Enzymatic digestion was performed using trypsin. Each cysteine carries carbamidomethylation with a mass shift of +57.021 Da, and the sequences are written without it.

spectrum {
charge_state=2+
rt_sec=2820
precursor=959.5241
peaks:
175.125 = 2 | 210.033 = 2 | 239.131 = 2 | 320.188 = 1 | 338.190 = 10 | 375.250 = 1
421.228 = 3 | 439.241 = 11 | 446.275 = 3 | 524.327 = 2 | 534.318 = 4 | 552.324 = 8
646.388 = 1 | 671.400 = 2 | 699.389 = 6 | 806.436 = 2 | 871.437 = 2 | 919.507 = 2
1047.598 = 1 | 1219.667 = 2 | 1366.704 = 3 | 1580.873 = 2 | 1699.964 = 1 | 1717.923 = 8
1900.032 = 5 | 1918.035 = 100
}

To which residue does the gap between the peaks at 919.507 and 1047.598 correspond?
That is a gap of 128.091, so it matches lysine (K) (residue mass 128.095).

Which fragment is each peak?
p (1918.035), b4 (439.241), b3 (338.190), b5 (552.324), y15 (1717.923), b6 (699.389), b5-H2O (534.318), b4-H2O (421.228), y4 (446.275), y12 (1366.704), y14 (1580.873), y8 (919.507), y11 (1219.667), y1 (175.125), y9++ (524.327), b8 (871.437), y7 (806.436), a6 (671.400), y15-H2O (1699.964), y6 (646.388), b3-H2O (320.188), y3 (375.250), y9 (1047.598)

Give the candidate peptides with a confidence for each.
SLHTLFGDKLCTVASLR (confidence 99%)

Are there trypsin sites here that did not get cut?
1 in total, after K9.